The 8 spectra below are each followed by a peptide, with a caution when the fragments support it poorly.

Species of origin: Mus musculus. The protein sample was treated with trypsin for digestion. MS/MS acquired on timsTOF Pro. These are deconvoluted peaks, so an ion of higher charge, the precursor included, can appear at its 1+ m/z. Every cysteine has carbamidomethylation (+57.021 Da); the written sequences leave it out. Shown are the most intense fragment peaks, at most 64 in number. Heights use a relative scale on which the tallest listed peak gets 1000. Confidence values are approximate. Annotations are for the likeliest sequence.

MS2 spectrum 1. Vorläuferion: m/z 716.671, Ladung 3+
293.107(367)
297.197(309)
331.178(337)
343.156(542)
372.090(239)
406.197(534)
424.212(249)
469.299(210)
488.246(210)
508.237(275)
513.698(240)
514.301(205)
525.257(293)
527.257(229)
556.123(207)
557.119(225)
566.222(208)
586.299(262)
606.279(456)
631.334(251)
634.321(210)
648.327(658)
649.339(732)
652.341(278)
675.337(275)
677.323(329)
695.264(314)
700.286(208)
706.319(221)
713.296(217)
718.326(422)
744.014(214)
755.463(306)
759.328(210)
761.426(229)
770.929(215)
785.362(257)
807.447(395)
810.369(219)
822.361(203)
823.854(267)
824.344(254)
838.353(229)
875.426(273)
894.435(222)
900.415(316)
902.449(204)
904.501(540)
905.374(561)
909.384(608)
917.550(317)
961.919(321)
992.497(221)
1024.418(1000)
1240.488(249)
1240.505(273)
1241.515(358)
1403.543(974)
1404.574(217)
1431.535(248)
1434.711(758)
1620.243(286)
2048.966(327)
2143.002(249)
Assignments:
- 606.279: y4
- 822.361: y6
- 909.384: y7
- 1024.418: y8
- 1240.488: y10
- 1403.543: y11
Sequence: ILIYELYSEDSTDMHYR, probability 90%
Bond coverage: 6 of 16 | From protein: Intraflagellar transport protein 122 homolog (Ift122, Q6NWV3) | Observed mass: 2146.991 Da

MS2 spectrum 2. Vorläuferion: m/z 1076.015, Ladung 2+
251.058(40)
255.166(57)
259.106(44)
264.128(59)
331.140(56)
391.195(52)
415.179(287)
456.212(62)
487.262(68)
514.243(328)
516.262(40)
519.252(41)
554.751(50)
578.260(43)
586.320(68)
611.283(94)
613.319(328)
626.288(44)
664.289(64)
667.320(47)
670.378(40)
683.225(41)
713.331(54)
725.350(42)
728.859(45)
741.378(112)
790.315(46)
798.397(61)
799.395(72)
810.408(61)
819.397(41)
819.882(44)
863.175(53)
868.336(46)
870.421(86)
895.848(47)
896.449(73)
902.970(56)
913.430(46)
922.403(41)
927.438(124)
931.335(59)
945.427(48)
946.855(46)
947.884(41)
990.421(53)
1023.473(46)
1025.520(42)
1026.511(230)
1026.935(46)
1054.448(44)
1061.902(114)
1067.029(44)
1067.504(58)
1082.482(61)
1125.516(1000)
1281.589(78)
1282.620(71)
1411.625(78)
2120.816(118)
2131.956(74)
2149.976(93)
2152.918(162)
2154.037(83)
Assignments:
- 1125.516: y10
- 1281.589: y12
- 819.397: y15²⁺
- 415.179: b4
- 514.243: b5
- 613.319: b6
- 741.378: b7
- 870.421: b8
- 927.438: b9
- 1026.511: b10
- 554.751: y10-NH3²⁺
- 1067.504: precursor-NH3²⁺
- 664.289: int PTSQSY
Sequence: DIEGVVQEGVPTSQSYSEAR, probability 90%
Bond coverage: 7 of 19 | From protein: Nesprin-2 (Syne2, Q6ZWQ0) | Observed mass: 2150.015 Da

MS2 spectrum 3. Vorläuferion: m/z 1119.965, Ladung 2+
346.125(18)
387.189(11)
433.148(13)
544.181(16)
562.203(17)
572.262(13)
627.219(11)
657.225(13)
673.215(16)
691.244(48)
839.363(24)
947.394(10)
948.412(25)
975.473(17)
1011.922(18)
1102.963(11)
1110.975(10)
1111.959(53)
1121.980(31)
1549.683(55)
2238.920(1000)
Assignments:
- 975.473: y8
- 839.363: y14²⁺
- 947.394: y16²⁺
- 1011.922: y17²⁺
- 346.125: b3
- 433.148: b4
- 562.203: b5
- 691.244: b6
- 387.189: y3-H2O
- 544.181: b5-H2O
- 1110.975: precursor-H2O²⁺
- 2238.920: precursor
Sequence: SEESEEPMETDQNAKEEEK, probability 90%
Bond coverage: 6 of 18 | From protein: Heat shock 70 kDa protein 4 (Hspa4, Q61316) | Observed mass: 2237.915 Da

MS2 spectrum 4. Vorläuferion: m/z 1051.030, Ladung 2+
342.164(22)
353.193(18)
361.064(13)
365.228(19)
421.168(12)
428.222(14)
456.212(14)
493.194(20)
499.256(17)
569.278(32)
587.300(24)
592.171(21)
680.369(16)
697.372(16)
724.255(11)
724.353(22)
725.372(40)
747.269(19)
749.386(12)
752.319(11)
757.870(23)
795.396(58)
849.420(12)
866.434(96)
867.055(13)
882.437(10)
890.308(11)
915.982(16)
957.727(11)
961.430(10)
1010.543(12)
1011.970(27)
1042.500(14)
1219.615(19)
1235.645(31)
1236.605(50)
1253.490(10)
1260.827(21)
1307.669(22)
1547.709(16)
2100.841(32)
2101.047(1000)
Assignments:
- 680.369: y6
- 882.437: y8
- 1235.645: y12
- 757.870: y15²⁺
- 587.300: b6
- 724.353: b7
- 795.396: b8
- 866.434: b9
- 1219.615: b13
- 456.212: b5-H2O
- 1042.500: precursor-NH3²⁺
- 2101.047: precursor
Sequence: AEATTLHAAPQGAAMAVSTFR, probability 90%
Bond coverage: 6 of 20 | From protein: Complement component C8 gamma chain (C8g, Q8VCG4) | Observed mass: 2100.045 Da

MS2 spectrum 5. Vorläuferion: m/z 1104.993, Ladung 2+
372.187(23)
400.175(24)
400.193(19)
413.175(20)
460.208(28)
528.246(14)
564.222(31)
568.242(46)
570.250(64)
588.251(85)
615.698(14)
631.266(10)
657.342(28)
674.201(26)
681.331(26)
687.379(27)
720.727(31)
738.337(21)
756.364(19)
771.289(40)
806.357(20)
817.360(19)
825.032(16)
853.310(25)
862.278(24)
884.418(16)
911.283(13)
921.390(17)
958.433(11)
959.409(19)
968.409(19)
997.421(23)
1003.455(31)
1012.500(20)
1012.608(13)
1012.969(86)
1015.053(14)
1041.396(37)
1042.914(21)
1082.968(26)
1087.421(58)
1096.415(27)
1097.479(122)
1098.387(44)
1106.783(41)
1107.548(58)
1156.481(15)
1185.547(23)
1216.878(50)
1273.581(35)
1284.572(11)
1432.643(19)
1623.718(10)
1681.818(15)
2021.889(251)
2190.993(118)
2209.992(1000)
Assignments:
- 568.242: y4
- 681.331: y5
- 738.337: y6
- 460.208: b5
- 570.250: b6-H2O
- 997.421: b11-NH3
Sequence: STPSSQPSANGVQTEGLDYDR, probability 60%
Observed mass: 2207.971 Da

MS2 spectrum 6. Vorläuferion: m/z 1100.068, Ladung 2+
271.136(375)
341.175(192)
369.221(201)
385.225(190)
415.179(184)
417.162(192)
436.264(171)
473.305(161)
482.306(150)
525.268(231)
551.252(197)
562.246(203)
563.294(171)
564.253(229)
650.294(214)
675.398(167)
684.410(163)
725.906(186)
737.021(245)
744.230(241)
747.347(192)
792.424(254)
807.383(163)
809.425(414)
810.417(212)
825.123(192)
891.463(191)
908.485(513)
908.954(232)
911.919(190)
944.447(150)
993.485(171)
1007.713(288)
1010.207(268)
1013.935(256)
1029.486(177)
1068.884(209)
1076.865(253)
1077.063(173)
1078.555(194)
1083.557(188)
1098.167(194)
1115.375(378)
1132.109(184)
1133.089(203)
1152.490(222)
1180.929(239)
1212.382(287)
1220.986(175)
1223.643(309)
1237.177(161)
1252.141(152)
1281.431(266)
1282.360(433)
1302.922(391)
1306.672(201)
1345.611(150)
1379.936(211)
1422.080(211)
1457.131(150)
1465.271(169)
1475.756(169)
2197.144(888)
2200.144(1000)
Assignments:
- 564.253: y5
- 271.136: b3
- 809.425: b8
- 908.485: b9
- 891.463: b9-NH3
Sequence: AAQLPNDVVLQIMELCGATR, probability 60%; or APLSLPPMQRTSQTPQRQY, probability 5%
Observed mass: 2198.121 Da

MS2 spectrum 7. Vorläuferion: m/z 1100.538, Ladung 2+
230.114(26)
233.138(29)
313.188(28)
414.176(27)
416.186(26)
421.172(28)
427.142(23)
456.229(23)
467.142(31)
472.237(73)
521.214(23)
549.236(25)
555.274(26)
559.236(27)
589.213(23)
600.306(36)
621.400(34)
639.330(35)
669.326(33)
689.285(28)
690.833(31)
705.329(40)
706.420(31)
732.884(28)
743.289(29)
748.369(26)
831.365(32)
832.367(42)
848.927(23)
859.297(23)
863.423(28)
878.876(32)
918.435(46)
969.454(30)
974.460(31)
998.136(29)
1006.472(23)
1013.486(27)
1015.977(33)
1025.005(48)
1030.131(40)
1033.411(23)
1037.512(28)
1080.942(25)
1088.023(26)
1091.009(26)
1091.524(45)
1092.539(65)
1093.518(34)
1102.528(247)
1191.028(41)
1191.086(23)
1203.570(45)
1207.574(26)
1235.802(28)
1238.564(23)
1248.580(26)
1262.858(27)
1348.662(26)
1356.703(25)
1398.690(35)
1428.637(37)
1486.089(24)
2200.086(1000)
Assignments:
- 521.214: y4
- 705.329: y6
- 1203.570: y11
- 1091.524: precursor-H2O²⁺
Sequence: GPVLNNTSDVAQDIAAICDAR, probability 60%; or ASARRNFDTDTLAFDISTAQ, probability 10%
Observed mass: 2199.061 Da

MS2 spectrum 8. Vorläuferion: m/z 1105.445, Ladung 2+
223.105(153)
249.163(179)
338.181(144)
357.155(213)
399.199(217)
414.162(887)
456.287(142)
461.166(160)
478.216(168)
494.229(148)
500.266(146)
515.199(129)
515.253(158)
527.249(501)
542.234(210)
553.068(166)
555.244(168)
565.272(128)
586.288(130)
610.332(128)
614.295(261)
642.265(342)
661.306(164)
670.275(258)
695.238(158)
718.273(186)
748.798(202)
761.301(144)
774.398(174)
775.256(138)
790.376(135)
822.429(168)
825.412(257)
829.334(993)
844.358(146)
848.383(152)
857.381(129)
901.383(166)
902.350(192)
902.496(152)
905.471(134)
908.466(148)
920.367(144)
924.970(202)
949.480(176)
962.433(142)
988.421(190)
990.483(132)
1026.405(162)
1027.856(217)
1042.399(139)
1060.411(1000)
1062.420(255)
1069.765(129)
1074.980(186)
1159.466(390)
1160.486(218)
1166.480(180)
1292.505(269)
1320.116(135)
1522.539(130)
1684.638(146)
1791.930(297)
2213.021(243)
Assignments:
- 829.334: y7
- 1060.411: y9
- 1159.466: y10
- 414.162: b3
- 527.249: b4
- 920.367: b7
- 1042.399: y9-H2O
- 902.350: b7-H2O
- 1292.505: b10-H2O
- 223.105: a2
- 461.166: int DDMV
- 555.244: int YIYD
Sequence: SYYIYDDMVCAADYDMSK, probability 90%
Bond coverage: 6 of 17 | From protein: Serine protease 40 (Prss40, A6H6T1) | Observed mass: 2208.875 Da